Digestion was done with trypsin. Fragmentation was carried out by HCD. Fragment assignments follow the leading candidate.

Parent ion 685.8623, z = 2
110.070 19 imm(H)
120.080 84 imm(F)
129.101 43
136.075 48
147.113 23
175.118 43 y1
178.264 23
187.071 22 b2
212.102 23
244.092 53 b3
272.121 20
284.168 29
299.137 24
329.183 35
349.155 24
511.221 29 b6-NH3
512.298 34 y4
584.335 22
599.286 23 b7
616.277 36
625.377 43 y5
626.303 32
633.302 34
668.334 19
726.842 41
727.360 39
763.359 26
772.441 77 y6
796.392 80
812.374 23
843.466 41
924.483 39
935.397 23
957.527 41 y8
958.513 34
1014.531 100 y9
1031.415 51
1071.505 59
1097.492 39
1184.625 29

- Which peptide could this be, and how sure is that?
  GEGLGNAFLSHIR
Conf.: 99%

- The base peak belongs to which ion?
  The ion at m/z 1014.531 is y9, corresponding to the last 9 residues (GNAFLSHIR), charge 1+.

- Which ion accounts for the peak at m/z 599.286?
  The peak at m/z 599.286 is b7: the first 7 residues (GEGLGNA), charge 1+.

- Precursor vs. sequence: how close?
  Theory gives m/z 685.8624; the error is then -0.1 ppm.